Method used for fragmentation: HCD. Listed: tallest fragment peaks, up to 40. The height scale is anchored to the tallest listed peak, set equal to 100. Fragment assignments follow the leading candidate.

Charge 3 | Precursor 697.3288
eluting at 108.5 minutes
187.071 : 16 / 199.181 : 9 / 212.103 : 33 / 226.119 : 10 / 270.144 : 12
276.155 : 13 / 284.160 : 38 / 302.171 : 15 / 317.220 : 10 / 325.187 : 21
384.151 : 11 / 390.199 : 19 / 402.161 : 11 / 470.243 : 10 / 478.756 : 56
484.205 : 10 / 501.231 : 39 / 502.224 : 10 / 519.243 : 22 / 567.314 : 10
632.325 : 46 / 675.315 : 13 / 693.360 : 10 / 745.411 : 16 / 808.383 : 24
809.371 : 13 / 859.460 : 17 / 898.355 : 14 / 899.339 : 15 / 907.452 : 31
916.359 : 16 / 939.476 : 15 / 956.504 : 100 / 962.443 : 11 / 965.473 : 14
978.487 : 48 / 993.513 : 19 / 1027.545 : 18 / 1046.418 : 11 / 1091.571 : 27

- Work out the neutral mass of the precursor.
  2088.965 Da, the result of (m/z minus 1.00728) times 3.

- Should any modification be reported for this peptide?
  No.

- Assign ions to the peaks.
  y2+ 276.155
y3+ 390.199
y4+ 519.243
y5+ 632.325
y6+ 745.411
y7+ 859.460
y8+ 956.504
y8++ 478.756
y9+ 1027.545
b2+ 187.071
b4+ 402.161
b5+ 501.231
b10+ 916.359
y8-NH3+ 939.476
y8-NH3++ 470.243
b4-H2O+ 384.151
b5-NH3+ 484.205
b10-H2O+ 898.355
b10-NH3+ 899.339
b11-NH3+ 1046.418
int PN 212.103
int PNI 325.187
int PNILE 567.314

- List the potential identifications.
  DATNVGDEGGFAPNILENKE
Confidence: very high, 99%